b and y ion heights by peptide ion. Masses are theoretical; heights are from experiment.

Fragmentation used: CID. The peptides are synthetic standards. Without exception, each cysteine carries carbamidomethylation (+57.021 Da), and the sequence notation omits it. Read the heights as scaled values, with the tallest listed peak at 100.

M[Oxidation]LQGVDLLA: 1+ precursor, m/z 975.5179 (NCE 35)
389.185 [4.0] b3
530.318 [2.0] y5
545.275 [10.0] b5
587.340 [3.0] y6
660.302 [9.0] b6
715.398 [5.0] y7
773.386 [40.0] b7
886.470 [100.0] b8

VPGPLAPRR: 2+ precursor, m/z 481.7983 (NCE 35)
175.119 [12.0] y1
197.128 [6.0] b2
250.159 [2.0] y4²⁺
254.150 [2.0] b3
331.220 [2.0] y2
351.203 [2.0] b4
355.227 [17.0] y6²⁺
383.738 [45.0] y7²⁺
394.742 [8.0] b8²⁺
428.273 [14.0] y3
432.264 [100.0] y8²⁺
464.287 [36.0] b5
499.310 [9.0] y4
535.324 [7.0] b6
612.394 [2.0] y5
632.377 [3.0] b7
709.447 [3.0] y6
766.468 [9.0] y7
788.478 [17.0] b8

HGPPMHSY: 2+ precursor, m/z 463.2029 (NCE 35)
182.081 [9.0] y1
195.088 [34.0] b2
269.113 [26.0] y2
329.150 [50.0] b6²⁺
366.163 [3.0] y6²⁺
372.666 [100.0] b7²⁺
389.193 [2.0] b4
394.673 [2.0] y7²⁺
406.172 [10.0] y3
520.234 [34.0] b5
634.265 [3.0] y5
657.293 [35.0] b6
731.318 [43.0] y6
744.325 [1.0] b7
788.340 [24.0] y7

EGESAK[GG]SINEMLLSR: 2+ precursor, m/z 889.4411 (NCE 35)
262.151 [11.0] y2
316.114 [2.0] b3
375.235 [28.0] y3
402.180 [2.0] b7²⁺
403.146 [3.0] b4
431.726 [2.0] y7²⁺
458.722 [2.0] b8²⁺
474.183 [6.0] b5
488.319 [31.0] y4
515.744 [5.0] b9²⁺
580.265 [3.0] b10²⁺
619.360 [23.0] y5
645.785 [4.0] b11²⁺
652.853 [19.0] y10²⁺
688.372 [22.0] y11²⁺
702.327 [12.0] b12²⁺
716.321 [33.0] b6
731.888 [16.0] y12²⁺
748.402 [23.0] y6
758.869 [8.0] b13²⁺
796.409 [21.0] y13²⁺
802.385 [6.0] b14²⁺
803.353 [8.0] b7
824.920 [15.0] y14²⁺
862.445 [92.0] y7
916.437 [8.0] b8
975.529 [29.0] y8
1030.480 [5.0] b9
1062.561 [100.0] y9
1159.523 [5.0] b10
1290.563 [5.0] b11
1304.699 [21.0] y10
1375.736 [5.0] y11
1403.647 [10.0] b12
1462.768 [2.0] y12
1516.731 [9.0] b13
1603.763 [5.0] b14

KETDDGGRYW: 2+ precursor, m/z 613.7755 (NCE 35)
205.097 [8.8] y1
258.145 [11.8] b2
323.638 [2.9] b6²⁺
359.193 [5.9] b3
368.160 [10.3] y2
377.169 [1.5] y6²⁺
430.199 [10.3] b8²⁺
434.683 [2.9] y7²⁺
474.219 [38.2] b4
485.207 [4.4] y8²⁺
511.731 [32.3] b9²⁺
524.262 [5.9] y3
549.728 [2.9] y9²⁺
581.283 [16.2] y4
589.246 [39.7] b5
638.305 [100.0] y5
646.268 [1.5] b6
703.289 [2.9] b7
753.331 [73.5] y6
859.390 [8.8] b8
868.358 [20.6] y7
969.406 [82.4] y8
1022.454 [8.8] b9
1098.449 [72.1] y9

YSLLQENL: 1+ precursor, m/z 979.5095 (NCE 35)
364.187 [7.0] b3
375.187 [4.0] y3
477.271 [15.0] b4
503.246 [48.0] y4
605.329 [55.0] b5
616.330 [31.0] y5
729.414 [36.0] y6
734.372 [85.0] b6
816.446 [16.0] y7
848.415 [100.0] b7

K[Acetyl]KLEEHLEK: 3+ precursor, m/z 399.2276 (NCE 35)
147.113 [20.0] y1
195.123 [1.0] y3²⁺
263.653 [20.0] y4²⁺
271.171 [1.0] b4²⁺
276.155 [6.0] y2
299.208 [14.0] b2
328.174 [23.0] y5²⁺
335.692 [6.0] b5²⁺
389.239 [31.0] y3
392.695 [38.0] y6²⁺
404.222 [17.0] b6²⁺
412.292 [4.0] b3
449.237 [19.0] y7²⁺
460.764 [31.0] b7²⁺
513.285 [13.0] y8²⁺
525.285 [100.0] b8²⁺
526.298 [16.0] y4
541.334 [26.0] b4
655.341 [5.0] y5
670.377 [8.0] b5
784.384 [2.0] y6
807.436 [5.0] b6

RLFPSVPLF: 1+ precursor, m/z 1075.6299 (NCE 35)
376.223 [28.0] y3
417.261 [16.0] b3
475.292 [4.0] y4
514.314 [2.0] b4
601.346 [43.0] b5
659.376 [18.0] y6
700.414 [61.0] b6
797.467 [10.0] b7
806.445 [20.0] y7
910.551 [100.0] b8
919.529 [1.0] y8